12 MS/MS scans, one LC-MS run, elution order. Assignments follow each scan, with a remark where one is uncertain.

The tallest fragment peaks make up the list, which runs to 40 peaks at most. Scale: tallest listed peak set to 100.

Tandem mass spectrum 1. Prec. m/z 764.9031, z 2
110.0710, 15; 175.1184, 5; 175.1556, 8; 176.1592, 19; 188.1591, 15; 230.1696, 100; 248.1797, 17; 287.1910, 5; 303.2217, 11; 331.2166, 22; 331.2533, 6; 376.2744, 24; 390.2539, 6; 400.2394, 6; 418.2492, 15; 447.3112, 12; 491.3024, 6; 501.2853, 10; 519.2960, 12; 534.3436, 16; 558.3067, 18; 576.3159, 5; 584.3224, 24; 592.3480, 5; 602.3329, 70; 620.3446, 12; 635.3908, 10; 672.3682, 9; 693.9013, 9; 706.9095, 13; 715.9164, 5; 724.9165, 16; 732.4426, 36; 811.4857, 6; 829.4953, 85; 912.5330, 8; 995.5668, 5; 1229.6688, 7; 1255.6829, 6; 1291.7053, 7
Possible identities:
1) (+229.16)-TSTT(+79.97)PPTSAK(+229.16) - 0.99
Molecular formula: C57[13C]8H112N13[15N]2O24P
Theoretical neutral mass: 1527.7951 Da
Error: -2.3 ppm
Protein: Cullin-4B (CUL4B, Q13620)
Residues: 46-55
Precursor neutral mass: 1527.792 Da
Marked peaks:
| m/z | ion |
|---|---|
| 230.1696 | whole tag |
| 303.2217 | a1 |
| 331.2166 | b1 |
| 376.2744 | y1 |
| 390.2539 | a2 |
| 400.2394 | b2-H2O |
| 418.2492 | b2 |
| 447.3112 | y2 |
| 491.3024 | a3 |
| 501.2853 | b3-H2O |
| 519.2960 | b3 |
| 534.3436 | y3 |
| 602.3329 | b4-H3PO4 |
| 635.3908 | y4 |
| 715.9164 | parent-H3PO4++ |
| 732.4426 | y5 |
| 811.4857 | y6-H2O |
| 829.4953 | y6 |
| 912.5330 | y7-H3PO4 |

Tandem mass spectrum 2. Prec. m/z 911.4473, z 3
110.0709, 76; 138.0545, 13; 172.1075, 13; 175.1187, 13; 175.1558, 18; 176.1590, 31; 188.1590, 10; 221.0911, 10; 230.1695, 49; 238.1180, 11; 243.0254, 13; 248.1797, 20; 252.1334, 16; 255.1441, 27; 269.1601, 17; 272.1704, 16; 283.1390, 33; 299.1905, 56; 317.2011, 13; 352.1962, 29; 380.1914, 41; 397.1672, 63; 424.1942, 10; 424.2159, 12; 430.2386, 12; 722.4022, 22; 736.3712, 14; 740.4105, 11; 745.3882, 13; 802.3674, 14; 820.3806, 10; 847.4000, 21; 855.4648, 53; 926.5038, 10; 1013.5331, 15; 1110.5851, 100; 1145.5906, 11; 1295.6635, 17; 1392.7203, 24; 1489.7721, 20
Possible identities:
1) (+229.16)-S(+79.97)PPTQHTGQPPGQPSAPSQLSAPR - 0.98
Molecular formula: C111[13C]4H184N34[15N]O40P
Theoretical neutral mass: 2731.3282 Da
Error: -3.0 ppm
Protein: Rho GTPase-activating protein 17 (ARHGAP17, Q68EM7)
Residues: 676-699
Precursor neutral mass: 2731.320 Da
Marked peaks:
| m/z | ion |
|---|---|
| 110.0709 | imm. H |
| 172.1075 | y3++ |
| 175.1187 | y1 |
| 230.1695 | whole tag |
| 252.1334 | int PPG |
| 255.1441 | y2-NH3 |
| 272.1704 | y2 |
| 283.1390 | int GQP |
| 380.1914 | int GQPP |
| 397.1672 | b1 |
| 424.1942 | int QHTG |
| 424.2159 | int PPTQ |
| 430.2386 | y4 |
| 722.4022 | b5-H3PO4 |
| 745.3882 | y15++ |
| 802.3674 | b5-H2O |
| 820.3806 | b5 |
| 855.4648 | y8 |
| 926.5038 | y9 |
| 1013.5331 | y10 |
| 1110.5851 | y11 |
| 1145.5906 | b9-H3PO4 |
| 1295.6635 | y13 |
| 1392.7203 | y14 |
| 1489.7721 | y15 |

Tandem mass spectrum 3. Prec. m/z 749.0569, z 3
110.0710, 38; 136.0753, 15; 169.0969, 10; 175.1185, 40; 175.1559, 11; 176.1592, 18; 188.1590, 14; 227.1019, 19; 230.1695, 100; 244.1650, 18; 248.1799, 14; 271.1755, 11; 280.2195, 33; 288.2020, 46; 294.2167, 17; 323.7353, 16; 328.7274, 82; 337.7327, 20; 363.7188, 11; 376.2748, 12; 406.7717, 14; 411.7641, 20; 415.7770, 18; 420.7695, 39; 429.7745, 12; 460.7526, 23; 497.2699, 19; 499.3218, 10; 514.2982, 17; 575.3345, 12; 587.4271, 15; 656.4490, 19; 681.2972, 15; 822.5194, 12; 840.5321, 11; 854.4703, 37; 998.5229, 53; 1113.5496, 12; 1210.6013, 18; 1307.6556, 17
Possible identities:
1) (+229.16)-K(+229.16)S(+79.97)PSPPDGSPAATPEIR - 0.70
2) (+229.16)-K(+229.16)SPS(+79.97)PPDGSPAATPEIR - 0.30
The fragments leave the site open.
Protein: Myc box-dependent-interacting protein 1 (BIN1, O00499)
Residues: 295-311
Precursor neutral mass: 2244.149 Da
Marked peaks under the best match:
| m/z | ion |
|---|---|
| 169.0969 | int PA |
| 175.1185 | y1 |
| 227.1019 | int PE |
| 230.1695 | whole tag |
| 271.1755 | y2-NH3 |
| 288.2020 | y2 |
| 294.2167 | b1++ |
| 328.7274 | b2-H3PO4++ |
| 420.7695 | b4-H3PO4++ |
| 460.7526 | b4-H2O++ |
| 497.2699 | y4-NH3 |
| 514.2982 | y4 |
| 575.3345 | b7-H3PO4++ |
| 587.4271 | b1 |
| 656.4490 | b2-H3PO4 |
| 840.5321 | b4-H3PO4 |
| 854.4703 | y8 |
| 998.5229 | y10 |
| 1113.5496 | y11 |
| 1210.6013 | y12 |
| 1307.6556 | y13 |

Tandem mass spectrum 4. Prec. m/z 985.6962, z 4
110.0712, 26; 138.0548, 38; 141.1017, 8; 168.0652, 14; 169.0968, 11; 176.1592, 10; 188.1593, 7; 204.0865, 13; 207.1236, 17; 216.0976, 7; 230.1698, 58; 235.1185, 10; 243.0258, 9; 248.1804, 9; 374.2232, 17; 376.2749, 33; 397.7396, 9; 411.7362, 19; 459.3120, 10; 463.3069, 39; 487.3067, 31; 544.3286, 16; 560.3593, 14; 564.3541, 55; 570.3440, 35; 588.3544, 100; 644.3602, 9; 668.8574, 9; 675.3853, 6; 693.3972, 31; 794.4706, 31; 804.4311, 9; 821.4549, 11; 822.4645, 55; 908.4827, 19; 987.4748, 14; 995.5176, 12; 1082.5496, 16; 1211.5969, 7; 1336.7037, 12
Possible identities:
1) (+229.16)-GSLTPHPAAC(+57.02)DK(+229.16)DGQT(+79.97)DS(+79.97)AAEESSSQETSK(+229.16) selected as M+1 - 0.85
Molecular formula: C146[13C]12H257N40[15N]3O67P2S
Theoretical neutral mass: 3937.7535 Da
Protein: Peregrin (BRPF1, P55201)
Residues: 843-872
Precursor neutral mass: 3938.756 Da (M+1 peak)
Marked peaks:
| m/z | ion |
|---|---|
| 110.0712 | imm. H |
| 141.1017 | int PA-CO |
| 169.0968 | int PA |
| 207.1236 | int PH-CO |
| 216.0976 | int SQ |
| 230.1698 | whole tag |
| 235.1185 | int PH |
| 374.2232 | b2 |
| 376.2749 | y1 |
| 411.7362 | b6++ |
| 459.3120 | a3 |
| 463.3069 | y2 |
| 487.3067 | b3 |
| 560.3593 | a4 |
| 564.3541 | y3 |
| 570.3440 | b4-H2O |
| 588.3544 | b4 |
| 675.3853 | y4-H2O |
| 693.3972 | y4 |
| 794.4706 | a6 |
| 804.4311 | y5-NH3 |
| 821.4549 | y5 |
| 822.4645 | b6 |
| 908.4827 | y6 |
| 995.5176 | y7 |
| 1082.5496 | y8 |
| 1211.5969 | y9 |

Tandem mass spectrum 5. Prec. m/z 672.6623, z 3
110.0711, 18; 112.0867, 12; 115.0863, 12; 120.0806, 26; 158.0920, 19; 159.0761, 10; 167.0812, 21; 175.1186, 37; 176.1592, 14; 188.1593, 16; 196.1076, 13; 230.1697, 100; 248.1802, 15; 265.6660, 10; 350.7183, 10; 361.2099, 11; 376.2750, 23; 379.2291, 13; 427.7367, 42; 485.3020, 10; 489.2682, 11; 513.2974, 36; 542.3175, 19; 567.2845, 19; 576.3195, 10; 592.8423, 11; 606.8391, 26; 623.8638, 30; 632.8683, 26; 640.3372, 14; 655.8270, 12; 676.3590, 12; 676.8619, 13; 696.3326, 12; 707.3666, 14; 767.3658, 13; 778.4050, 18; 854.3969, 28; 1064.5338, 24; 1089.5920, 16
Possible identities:
1) (+229.16)-SGRPTGS(+79.97)PLSAEFSGTR - 0.85
Molecular formula: C79[13C]4H136N24[15N]O31P
Theoretical neutral mass: 2014.9676 Da
Error: -1.3 ppm
Protein: Tensin-3 (TNS3, Q68CZ2)
Residues: 963-979
Precursor neutral mass: 2014.965 Da
Marked peaks:
| m/z | ion |
|---|---|
| 112.0867 | imm. R-NH3 |
| 120.0806 | imm. F |
| 158.0920 | y1-NH3 |
| 175.1186 | y1 |
| 230.1697 | whole tag |
| 265.6660 | b3++ |
| 427.7367 | b7-H3PO4++ |
| 513.2974 | b3-NH3 |
| 567.2845 | y5 |
| 576.3195 | b10-H3PO4++ |
| 676.3590 | b12-H3PO4++ |
| 676.8619 | b12-H3PO4++ isotope |
| 696.3326 | y6 |
| 767.3658 | y7 |
| 854.3969 | y8 |
| 1064.5338 | y10 |

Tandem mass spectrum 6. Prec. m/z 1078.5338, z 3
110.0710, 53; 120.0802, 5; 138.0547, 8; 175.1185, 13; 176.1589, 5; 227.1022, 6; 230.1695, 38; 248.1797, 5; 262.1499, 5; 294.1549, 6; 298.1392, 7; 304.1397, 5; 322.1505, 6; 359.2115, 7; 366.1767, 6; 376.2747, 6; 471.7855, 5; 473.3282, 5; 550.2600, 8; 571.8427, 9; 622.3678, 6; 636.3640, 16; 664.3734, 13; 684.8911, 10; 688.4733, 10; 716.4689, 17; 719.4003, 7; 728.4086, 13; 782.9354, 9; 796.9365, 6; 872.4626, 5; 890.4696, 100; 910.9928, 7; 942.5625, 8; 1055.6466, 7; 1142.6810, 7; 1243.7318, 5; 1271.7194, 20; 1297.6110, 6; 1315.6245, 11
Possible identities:
1) (+229.16)-EK(+229.16)PELSEPSHLN(+0.98)GPS(+79.97)SDPEAAFLSR - 0.75
2) (+229.16)-EK(+229.16)PELSEPSHLNGPSS(+79.97)DPEAAFLSR selected as M+1 - 0.05
3) (+229.16)-EK(+229.16)PELSEPSHLNGPS(+79.97)SDPEAAFLSR selected as M+1 - 0.05
Protein: Serine/threonine-protein kinase WNK1 (WNK1, Q9H4A3)
Residues: 1997-2021
Precursor neutral mass: 3232.580 Da
Marked peaks under the best match:
| m/z | ion |
|---|---|
| 110.0710 | imm. H |
| 120.0802 | imm. F |
| 175.1185 | y1 |
| 227.1022 | int PE |
| 230.1695 | whole tag |
| 262.1499 | y2 |
| 298.1392 | int PEA |
| 304.1397 | int PSH-H2O |
| 322.1505 | int PSH |
| 359.2115 | b1 |
| 366.1767 | int HLN(+0.98) |
| 471.7855 | b4++ |
| 550.2600 | int PSHLN(+0.98) |
| 571.8427 | b6++ |
| 636.3640 | b7++ |
| 664.3734 | y6 |
| 684.8911 | b8++ |
| 688.4733 | a2 |
| 716.4689 | b2 |
| 719.4003 | b9-H2O++ |
| 728.4086 | b9++ |
| 796.9365 | b10++ |
| 872.4626 | y8-H2O |
| 890.4696 | y8 |
| 910.9928 | b12++ |
| 942.5625 | b4 |
| 1055.6466 | b5 |
| 1142.6810 | b6 |
| 1243.7318 | a7 |
| 1271.7194 | b7 |
| 1315.6245 | y13-H3PO4 |

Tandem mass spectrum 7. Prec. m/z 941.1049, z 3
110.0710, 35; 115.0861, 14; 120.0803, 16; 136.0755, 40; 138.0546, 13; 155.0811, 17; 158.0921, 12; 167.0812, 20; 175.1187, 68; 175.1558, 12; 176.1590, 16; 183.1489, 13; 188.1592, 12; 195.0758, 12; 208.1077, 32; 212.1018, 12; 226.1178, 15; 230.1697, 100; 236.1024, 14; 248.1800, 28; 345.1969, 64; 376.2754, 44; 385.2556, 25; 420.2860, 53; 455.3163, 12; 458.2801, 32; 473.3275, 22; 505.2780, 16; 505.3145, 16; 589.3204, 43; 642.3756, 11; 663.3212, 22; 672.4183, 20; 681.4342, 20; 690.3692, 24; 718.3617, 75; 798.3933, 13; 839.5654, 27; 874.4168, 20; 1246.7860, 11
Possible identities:
1) (+229.16)-DIMESS(+79.97)PGSS(+79.97)PPNLT(+79.97)PK(+229.16)PLR - 0.60
2) (+229.16)-DIMESS(+79.97)PGS(+79.97)SPPNLT(+79.97)PK(+229.16)PLR - 0.20
3) (+229.16)-DIMES(+79.97)SPGSS(+79.97)PPNLT(+79.97)PK(+229.16)PLR - 0.10
The fragments leave the site open.
Protein: Tyrosine-protein kinase ABL1 (ABL1, P00519)
Residues: 800-819
Precursor neutral mass: 2820.293 Da
Marked peaks under the best match:
| m/z | ion |
|---|---|
| 155.0811 | int PG |
| 158.0921 | y1-NH3 |
| 175.1187 | y1 |
| 212.1018 | int PN |
| 230.1697 | whole tag |
| 345.1969 | b1 |
| 385.2556 | y3 |
| 420.2860 | y5++ |
| 455.3163 | int PK(+229.16) |
| 458.2801 | b2 |
| 589.3204 | b3 |
| 672.4183 | y10-H3PO4++ |
| 690.3692 | a4 |
| 718.3617 | b4 |
| 839.5654 | y5 |
| 874.4168 | b6-H3PO4 |
| 1246.7860 | y9-H3PO4 |

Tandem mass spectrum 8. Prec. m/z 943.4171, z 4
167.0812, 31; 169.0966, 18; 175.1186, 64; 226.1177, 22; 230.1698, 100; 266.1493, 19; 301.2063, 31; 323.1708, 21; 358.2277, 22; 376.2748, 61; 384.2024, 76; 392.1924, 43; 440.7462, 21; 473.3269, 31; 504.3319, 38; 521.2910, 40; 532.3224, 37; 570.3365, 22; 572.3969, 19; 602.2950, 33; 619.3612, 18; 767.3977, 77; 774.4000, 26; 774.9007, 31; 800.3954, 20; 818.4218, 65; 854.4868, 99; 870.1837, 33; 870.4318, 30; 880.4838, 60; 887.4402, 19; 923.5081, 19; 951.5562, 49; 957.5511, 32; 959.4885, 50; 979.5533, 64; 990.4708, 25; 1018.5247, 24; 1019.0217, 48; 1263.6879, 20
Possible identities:
1) (+229.16)-AGYLS(+79.97)DGDS(+79.97)PERPAGPPS(+79.97)PTSFRPYEVGPAAR - 0.85
Molecular formula: C153[13C]4H240N42[15N]O59P3
Theoretical neutral mass: 3769.6419 Da
Error: -0.7 ppm
Protein: Rho GTPase-activating protein SYDE1 (SYDE1, Q6ZW31)
Residues: 227-258
Precursor neutral mass: 3769.639 Da
Marked peaks:
| m/z | ion |
|---|---|
| 175.1186 | y1 |
| 226.1177 | int PAG |
| 230.1698 | whole tag |
| 301.2063 | b1 |
| 323.1708 | int PAGP |
| 358.2277 | b2 |
| 521.2910 | b3 |
| 570.3365 | y6 |
| 774.4000 | y14++ |
| 774.9007 | y14++ isotope |
| 818.4218 | b6-H3PO4 |
| 959.4885 | y9 |
| 990.4708 | b8-H3PO4 |
| 1018.5247 | y20-H3PO4++ |
| 1019.0217 | y20-H3PO4++ isotope |

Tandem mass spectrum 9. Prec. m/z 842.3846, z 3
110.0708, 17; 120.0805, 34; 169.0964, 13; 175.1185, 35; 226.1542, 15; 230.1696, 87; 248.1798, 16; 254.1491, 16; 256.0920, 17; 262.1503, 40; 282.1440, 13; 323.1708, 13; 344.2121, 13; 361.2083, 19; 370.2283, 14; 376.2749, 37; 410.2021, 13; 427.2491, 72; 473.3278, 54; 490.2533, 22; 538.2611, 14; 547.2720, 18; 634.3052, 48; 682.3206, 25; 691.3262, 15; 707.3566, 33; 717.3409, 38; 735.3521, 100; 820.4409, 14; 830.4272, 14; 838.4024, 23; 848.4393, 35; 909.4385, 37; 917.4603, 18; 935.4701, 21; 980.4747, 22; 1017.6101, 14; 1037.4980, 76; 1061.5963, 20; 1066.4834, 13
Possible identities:
1) (+229.16)-MEGSTISSN(+0.98)GT(+79.97)LGAASNVFESR - 0.65
2) (+229.16)-MEGSTISSNGT(+79.97)LGAASNVFESR selected as M+1 - 0.15
3) (+229.16)-MEGSTISS(+79.97)NGTLGAASNVFESR selected as M+1 - 0.10
Protein: Microtubule-actin cross-linking factor 1, isoforms 6/7 (MACF1, O94854)
Residues: 65-86
Precursor neutral mass: 2524.132 Da
Marked peaks under the best match:
| m/z | ion |
|---|---|
| 120.0805 | imm. F |
| 175.1185 | y1 |
| 230.1696 | whole tag |
| 262.1503 | y2 |
| 361.2083 | b1 |
| 490.2533 | b2 |
| 538.2611 | y4 |
| 547.2720 | b3 |
| 634.3052 | b4 |
| 707.3566 | a5 |
| 717.3409 | b5-H2O |
| 735.3521 | b5 |
| 820.4409 | a6 |
| 830.4272 | b6-H2O |
| 838.4024 | y7 |
| 848.4393 | b6 |
| 909.4385 | y8 |
| 917.4603 | b7-H2O |
| 935.4701 | b7 |
| 980.4747 | y9 |
| 1037.4980 | y10 |

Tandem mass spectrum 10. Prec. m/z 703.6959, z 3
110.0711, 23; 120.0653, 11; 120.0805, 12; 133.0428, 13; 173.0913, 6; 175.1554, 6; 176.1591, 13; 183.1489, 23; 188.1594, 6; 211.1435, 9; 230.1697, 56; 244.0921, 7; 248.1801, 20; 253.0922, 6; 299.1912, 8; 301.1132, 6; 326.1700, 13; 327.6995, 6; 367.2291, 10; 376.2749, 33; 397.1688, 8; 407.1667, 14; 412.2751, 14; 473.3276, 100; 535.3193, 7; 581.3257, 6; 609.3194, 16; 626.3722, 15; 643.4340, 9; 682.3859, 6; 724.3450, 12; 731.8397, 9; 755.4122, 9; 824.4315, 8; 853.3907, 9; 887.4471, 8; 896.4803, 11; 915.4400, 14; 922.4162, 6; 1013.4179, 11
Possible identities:
1) (+229.16)-S(+79.97)LVDEC(+57.02)PLDQGLPK(+229.16) - 0.99
Molecular formula: C83[13C]8H152N19[15N]2O31PS
Theoretical neutral mass: 2108.0631 Da
Error: +1.3 ppm
Protein: Exopolyphosphatase PRUNE1 (PRUNE1, Q86TP1)
Residues: 414-427
Precursor neutral mass: 2108.066 Da
Marked peaks:
| m/z | ion |
|---|---|
| 133.0428 | imm. C(cam) |
| 183.1489 | int PL-CO |
| 211.1435 | int PL |
| 230.1697 | whole tag |
| 244.0921 | int DQ |
| 301.1132 | int DQG |
| 326.1700 | int PLD |
| 376.2749 | y1 |
| 397.1688 | b1 |
| 412.2751 | b2-H3PO4 |
| 473.3276 | y2 |
| 581.3257 | a3 |
| 609.3194 | b3 |
| 626.3722 | b4-H3PO4 |
| 643.4340 | y4 |
| 724.3450 | b4 |
| 755.4122 | b5-H3PO4 |
| 853.3907 | b5 |
| 915.4400 | b6-H3PO4 |
| 1013.4179 | b6 |

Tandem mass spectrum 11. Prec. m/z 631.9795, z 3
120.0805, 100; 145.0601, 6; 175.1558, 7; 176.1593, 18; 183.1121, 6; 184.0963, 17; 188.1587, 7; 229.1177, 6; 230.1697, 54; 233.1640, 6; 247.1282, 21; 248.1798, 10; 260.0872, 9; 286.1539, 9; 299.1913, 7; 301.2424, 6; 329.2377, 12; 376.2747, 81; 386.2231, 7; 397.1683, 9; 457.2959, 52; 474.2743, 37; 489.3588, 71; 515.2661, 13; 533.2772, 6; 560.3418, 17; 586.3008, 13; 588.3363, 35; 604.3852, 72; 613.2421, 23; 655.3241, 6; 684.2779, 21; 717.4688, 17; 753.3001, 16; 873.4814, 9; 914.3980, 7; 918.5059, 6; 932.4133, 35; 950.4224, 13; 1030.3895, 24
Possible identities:
1) (+229.16)-S(+79.97)SEASSGDFLDLK(+229.16) - 0.90
2) (+229.16)-SS(+79.97)EASSGDFLDLK(+229.16) - 0.10
The fragments leave the site open.
Molecular formula: C73[13C]8H131N16[15N]2O31P
Theoretical neutral mass: 1892.9174 Da
Error: -0.4 ppm
Protein: Jupiter microtubule associated homolog 1 (JPT1, Q9UK76)
Residues: 87-99
Precursor neutral mass: 1892.917 Da
Marked peaks under the best match:
| m/z | ion |
|---|---|
| 120.0805 | imm. F |
| 145.0601 | int SG |
| 229.1177 | int LD |
| 230.1697 | whole tag |
| 260.0872 | int SGD |
| 376.2747 | y1 |
| 386.2231 | b2-H3PO4 |
| 397.1683 | b1 |
| 489.3588 | y2 |
| 515.2661 | b3-H3PO4 |
| 586.3008 | b4-H3PO4 |
| 604.3852 | y3 |
| 613.2421 | b3 |
| 684.2779 | b4 |
| 717.4688 | y4 |
| 753.3001 | b5-H2O |
| 932.4133 | b8-H3PO4 |
| 1030.3895 | b8 |

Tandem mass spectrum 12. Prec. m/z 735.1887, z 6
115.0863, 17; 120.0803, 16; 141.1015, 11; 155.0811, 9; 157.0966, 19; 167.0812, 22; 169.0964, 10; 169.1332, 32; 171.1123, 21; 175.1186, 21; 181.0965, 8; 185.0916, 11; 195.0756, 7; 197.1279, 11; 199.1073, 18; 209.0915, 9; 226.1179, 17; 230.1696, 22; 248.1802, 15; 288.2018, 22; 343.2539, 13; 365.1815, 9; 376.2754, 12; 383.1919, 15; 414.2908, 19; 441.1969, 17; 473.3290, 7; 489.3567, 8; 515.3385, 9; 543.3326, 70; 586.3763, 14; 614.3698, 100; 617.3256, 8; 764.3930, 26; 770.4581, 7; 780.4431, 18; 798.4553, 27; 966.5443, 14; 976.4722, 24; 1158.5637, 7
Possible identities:
1) (+229.16)-LAEAPSPAPTPS(+79.97)PTPVEDLGPQTSTSPGRLS(+79.97)PDFAEELR selected as M+2 - 0.20
2) (+229.16)-LAEAPSPAPT(+79.97)PSPTPVEDLGPQTSTSPGRLS(+79.97)PDFAEELR selected as M+2 - 0.20
3) (+229.16)-LAEAPSPAPTPSPT(+79.97)PVEDLGPQTSTSPGRLS(+79.97)PDFAEELR selected as M+2 - 0.10
4) (+229.16)-LAEAPSPAPTPSPTPVEDLGPQTSTS(+79.97)PGRLS(+79.97)PDFAEELR selected as M+2 - 0.10
The fragments leave the site open.
Precursor neutral mass: 4405.089 Da (M+2 peak)
Marked peaks under the best match:
| m/z | ion |
|---|---|
| 120.0803 | imm. F |
| 141.1015 | int AP-CO |
| 155.0811 | int GP |
| 157.0966 | int PS-CO |
| 167.0812 | int PS-H2O |
| 169.0964 | int AP |
| 169.1332 | int PV-CO |
| 171.1123 | int LG |
| 175.1186 | y1 |
| 181.0965 | int PT-H2O |
| 185.0916 | int PS |
| 197.1279 | int PV |
| 199.1073 | int PT |
| 226.1179 | int PQ |
| 230.1696 | whole tag |
| 288.2018 | y2 |
| 343.2539 | b1 |
| 383.1919 | int DLGP |
| 414.2908 | b2 |
| 441.1969 | int PVED |
| 515.3385 | a3 |
| 543.3326 | b3 |
| 586.3763 | a4 |
| 614.3698 | b4 |
| 617.3256 | y5 |
| 764.3930 | y6 |
| 770.4581 | a6 |
| 780.4431 | b6-H2O |
| 798.4553 | b6 |
| 966.5443 | b8 |
| 976.4722 | y8 |

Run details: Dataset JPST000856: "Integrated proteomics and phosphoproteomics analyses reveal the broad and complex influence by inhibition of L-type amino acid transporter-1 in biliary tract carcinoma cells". Sample species: Homo sapiens. Experimental condition: strain: KKU-100; material: biliary tract cancer cells; extract: IMAC phosphopeptide enrichment. Digest: trypsin. The peptides were measured on Q Exactive.